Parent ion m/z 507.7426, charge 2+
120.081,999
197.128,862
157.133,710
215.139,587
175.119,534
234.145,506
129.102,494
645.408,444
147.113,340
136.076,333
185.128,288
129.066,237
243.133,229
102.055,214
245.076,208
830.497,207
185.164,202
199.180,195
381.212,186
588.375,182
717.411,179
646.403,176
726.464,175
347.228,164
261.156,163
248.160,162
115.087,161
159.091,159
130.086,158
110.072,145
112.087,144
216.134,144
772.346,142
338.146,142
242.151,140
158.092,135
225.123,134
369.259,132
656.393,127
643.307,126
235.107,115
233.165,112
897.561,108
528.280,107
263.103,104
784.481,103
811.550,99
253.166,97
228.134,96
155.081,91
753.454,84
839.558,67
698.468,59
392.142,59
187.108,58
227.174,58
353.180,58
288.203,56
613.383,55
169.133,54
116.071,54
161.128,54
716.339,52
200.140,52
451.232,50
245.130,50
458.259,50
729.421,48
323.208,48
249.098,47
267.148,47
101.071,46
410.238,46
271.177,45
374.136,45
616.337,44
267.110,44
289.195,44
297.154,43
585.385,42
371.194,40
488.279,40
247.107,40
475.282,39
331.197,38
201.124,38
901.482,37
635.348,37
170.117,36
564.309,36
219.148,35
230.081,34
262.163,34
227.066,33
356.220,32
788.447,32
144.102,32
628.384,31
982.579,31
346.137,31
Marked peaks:
| m/z | ion |
|---|---|
| 147.113 | y1 +K |
| 234.145 | y2 +S |
| 381.212 | y3 +F |
| 528.280 | y4 +F |
| 643.307 | y5 +D |
| 772.346 | y6 +E |
| 243.133 | b2 +EI |
| 129.102 | y1-H2O |
| 130.086 | y1-NH3 |
| 216.134 | y2-H2O |
| 225.123 | b2-H2O |
| 102.055 | a1 |
| 215.139 | a2 |
| 374.136 | int(EDF-H2O) |
| 392.142 | int(EDF) |
| 120.081 | F immonium |
Hits:
- EIEDFFSK: very strong, 99%
Modifications: none
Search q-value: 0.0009
From protein: Aminopeptidase (NCU02319, Q7S416)
Taxon: Neurospora crassa

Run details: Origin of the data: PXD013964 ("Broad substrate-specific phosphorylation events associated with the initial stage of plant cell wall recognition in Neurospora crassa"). The sample derives from Neurospora crassa. Sample details: strain: FGSC 2489; genotype: wild type; medium: Vogel's salts, pre-grown on 2% sucrose; treatment: glucomannodextrins; dose: 2 mM; time: 2 minute. Proteolysis was carried out with trypsin. These spectra were measured on Q Exactive.